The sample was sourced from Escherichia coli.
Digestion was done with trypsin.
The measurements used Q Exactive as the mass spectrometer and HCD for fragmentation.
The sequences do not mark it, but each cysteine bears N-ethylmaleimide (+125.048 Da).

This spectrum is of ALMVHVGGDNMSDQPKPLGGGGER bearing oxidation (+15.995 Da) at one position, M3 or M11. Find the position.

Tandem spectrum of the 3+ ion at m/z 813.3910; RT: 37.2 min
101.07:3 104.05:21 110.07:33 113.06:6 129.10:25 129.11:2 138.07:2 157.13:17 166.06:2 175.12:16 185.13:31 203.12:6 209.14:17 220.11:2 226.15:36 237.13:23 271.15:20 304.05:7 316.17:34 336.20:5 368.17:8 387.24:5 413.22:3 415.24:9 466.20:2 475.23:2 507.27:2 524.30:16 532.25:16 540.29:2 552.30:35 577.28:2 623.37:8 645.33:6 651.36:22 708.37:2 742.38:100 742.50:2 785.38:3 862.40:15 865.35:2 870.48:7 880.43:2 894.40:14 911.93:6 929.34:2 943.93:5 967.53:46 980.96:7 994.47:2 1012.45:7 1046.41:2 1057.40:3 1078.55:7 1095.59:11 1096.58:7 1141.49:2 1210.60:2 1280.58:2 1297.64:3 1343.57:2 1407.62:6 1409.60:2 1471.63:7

The position is M11, as in ALMVHVGGDNM(ox)SDQPKPLGGGGER. Ion(s) b3 at 316.17, b5 at 552.30 and b6 at 651.36: match for M11, no match for M3.

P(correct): 99%
Peak labels: immonium Q (101.07) | immonium M (104.05) | immonium H (110.07) | immonium R (129.11) | a2 (157.13) | y1 (175.12) | b2 (185.13) | VH-CO internal (209.14) | PK internal (226.15) | VH internal (237.13) | b3 (316.17) | VHV internal (336.20) | MVH internal (368.17) | a4 (387.24) | b4 (415.24) | y5 (475.23) | a5 (524.30) | y6 (532.25) | b5 (552.30) | a6 (623.37) | y7 (645.33) | b6 (651.36) | y8 (742.38) | y18-CH4SO^2+ (862.40) | y9 (870.48) | b9 (880.43) | y18^2+ (894.40) | y19-CH4SO^2+ (911.93) | y19^2+ (943.93) | y10 (967.53) | b10 (994.47) | y20^2+ (1012.45) | y11-NH3 (1078.55) | y11 (1095.59) | b11 (1141.49) | y12 (1210.60) | y13 (1297.64) | b13 (1343.57) | b14 (1471.63)